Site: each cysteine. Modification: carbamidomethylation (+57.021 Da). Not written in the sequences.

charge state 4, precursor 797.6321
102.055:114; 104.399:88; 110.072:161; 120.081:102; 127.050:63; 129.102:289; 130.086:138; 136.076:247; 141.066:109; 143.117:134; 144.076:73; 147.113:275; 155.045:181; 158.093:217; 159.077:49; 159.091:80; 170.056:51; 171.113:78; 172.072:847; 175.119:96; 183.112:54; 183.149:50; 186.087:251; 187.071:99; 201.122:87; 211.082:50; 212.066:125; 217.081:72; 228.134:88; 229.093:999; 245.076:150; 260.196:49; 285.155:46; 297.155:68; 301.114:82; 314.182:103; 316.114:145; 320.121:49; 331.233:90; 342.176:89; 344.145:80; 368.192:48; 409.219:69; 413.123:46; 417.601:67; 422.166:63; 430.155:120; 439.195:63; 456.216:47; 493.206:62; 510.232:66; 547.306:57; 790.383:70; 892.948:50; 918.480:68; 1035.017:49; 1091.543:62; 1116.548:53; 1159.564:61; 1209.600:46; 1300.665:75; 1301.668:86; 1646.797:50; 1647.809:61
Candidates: {"NGGINADEVSYVNAHGTSTPLGDKNETDALK": "90%"}
PTMs: none
Mass error: -2.3 ppm
Matched intensity: 82%
Protein: 3-oxoacyl-[acyl-carrier-protein] synthase 2 (fabF, A0ABR4RK43)
Position in protein: 287-317
Observed mass: 3186.499 Da
Annotated peaks: 147.113 [y1 +K], 260.196 [y2 +L], 331.233 [y3 +A], 547.306 [y5 +TD], 790.383 [y7 +NE], 918.480 [y8 +K], 1300.665 [y12], 1646.797 [y16], 1159.564 [y22++], 172.072 [b2 +NG], 229.093 [b3 +G], 342.176 [b4 +I], 456.216 [b5 +N], 129.102 [y1-H2O], 130.086 [y1-NH3], 155.045 [b2-NH3], 211.082 [b3-H2O], 212.066 [b3-NH3], 439.195 [b5-NH3], 510.232 [b6-NH3], 144.076 [a2], 314.182 [a4], 141.066 [int. GT-H2O], 143.117 [int. GI-CO], 158.093 [int. NA-CO], 159.077 [int. GT], 171.113 [int. GI], 186.087 [int. NA], 187.071 [int. AD], 217.081 [int. TD], 228.134 [int. IN], 245.076 [int. DE], 285.155 [int. GIN], 301.114 [int. NAD], 316.114 [int. ADE], 344.145 [int. DEV], 430.155 [int. NADE], 102.055 [imm(E)], 110.072 [imm(H)], 136.076 [imm(Y)], 1301.668 [y12 13C], 1647.809 [y16 13C]

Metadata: Organism(s): Bordetella bronchiseptica. enzyme=trypsin. For these measurements the instrument was Q Exactive.